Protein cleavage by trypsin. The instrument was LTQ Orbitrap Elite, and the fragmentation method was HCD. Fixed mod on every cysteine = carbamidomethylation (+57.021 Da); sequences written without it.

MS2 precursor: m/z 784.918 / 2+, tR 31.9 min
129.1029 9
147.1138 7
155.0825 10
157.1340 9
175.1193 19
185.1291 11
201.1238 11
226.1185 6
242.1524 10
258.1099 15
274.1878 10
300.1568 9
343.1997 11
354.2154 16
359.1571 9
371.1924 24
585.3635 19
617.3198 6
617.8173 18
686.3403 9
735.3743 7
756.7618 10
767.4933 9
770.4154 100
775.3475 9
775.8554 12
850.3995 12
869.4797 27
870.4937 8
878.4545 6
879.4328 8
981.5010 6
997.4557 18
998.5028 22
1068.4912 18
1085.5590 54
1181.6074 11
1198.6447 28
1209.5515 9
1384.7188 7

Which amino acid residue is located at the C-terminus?
R = arginine.

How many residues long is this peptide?
It has 14 residues.

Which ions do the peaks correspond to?
175.1193 (y1) | 770.4154 (y6) | 869.4797 (y7) | 1085.5590 (y9) | 1198.6447 (y10) | 1384.7188 (y12) | 185.1291 (b2) | 242.1524 (b3) | 371.1924 (b4) | 981.5010 (y8-NH3) | 1181.6074 (y10-NH3) | 878.4545 (b9-H2O) | 157.1340 (a2) | 343.1997 (a4) | 201.1238 (internal-LS) | 258.1099 (internal-EQ) | 300.1568 (internal-GEL)

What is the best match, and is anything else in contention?
IAGELSQ[Deamidated]VPEQIQR
Conf.: near certain

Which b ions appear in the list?
b2, b3 and b4.

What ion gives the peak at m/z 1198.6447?
At m/z 1198.6447 the ion is y10, which denotes the last 10 residues (LSQVPEQIQR), charge 1+.

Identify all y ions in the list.
y1, y6, y7, y9, y10 and y12.